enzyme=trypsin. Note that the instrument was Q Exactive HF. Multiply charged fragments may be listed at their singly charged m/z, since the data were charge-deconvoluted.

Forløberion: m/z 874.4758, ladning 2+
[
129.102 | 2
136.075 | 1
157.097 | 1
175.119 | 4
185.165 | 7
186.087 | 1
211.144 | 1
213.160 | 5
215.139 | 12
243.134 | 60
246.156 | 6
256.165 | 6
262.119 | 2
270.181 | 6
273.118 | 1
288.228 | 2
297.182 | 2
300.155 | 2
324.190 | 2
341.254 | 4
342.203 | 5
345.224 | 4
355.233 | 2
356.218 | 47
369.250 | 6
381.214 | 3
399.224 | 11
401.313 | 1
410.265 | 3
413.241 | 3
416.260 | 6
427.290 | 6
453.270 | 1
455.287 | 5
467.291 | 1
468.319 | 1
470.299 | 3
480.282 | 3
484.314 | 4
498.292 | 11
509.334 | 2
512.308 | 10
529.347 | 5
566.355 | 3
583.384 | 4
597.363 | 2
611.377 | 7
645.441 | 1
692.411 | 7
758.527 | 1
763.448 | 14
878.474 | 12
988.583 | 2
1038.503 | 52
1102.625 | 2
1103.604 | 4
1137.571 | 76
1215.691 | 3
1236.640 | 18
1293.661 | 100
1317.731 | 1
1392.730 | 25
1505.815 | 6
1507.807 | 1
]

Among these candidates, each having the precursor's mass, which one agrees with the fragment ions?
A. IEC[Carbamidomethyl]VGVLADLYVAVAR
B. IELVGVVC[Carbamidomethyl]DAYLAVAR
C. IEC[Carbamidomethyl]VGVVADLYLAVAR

IELVGVVC[Carbamidomethyl]DAYLAVAR (B). Number of matched b and y ions: 6 for A, 19 for B and 8 for C.

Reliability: 99%
Peaks accounted for:
- 129.102: VG-CO internal
- 136.075: Imm-Y
- 157.097: VG internal
- 175.119: y1
- 185.165: LV-CO internal
- 213.160: LV internal
- 215.139: a2
- 243.134: b2
- 246.156: y2
- 256.165: VGV internal
- 270.181: LVG internal
- 324.190: ELV-H2O internal
- 342.203: ELV internal
- 345.224: y3
- 355.233: VGVV internal
- 356.218: b3
- 369.250: LVGV internal
- 399.224: ELVG internal
- 416.260: y4
- 427.290: a4
- 455.287: b4
- 484.314: a5
- 512.308: b5
- 529.347: y5
- 583.384: a6
- 611.377: b6
- 692.411: y6
- 763.448: y7
- 878.474: y8
- 1038.503: y9
- 1137.571: y10
- 1236.640: y11
- 1293.661: y12
- 1392.730: y13
- 1505.815: y14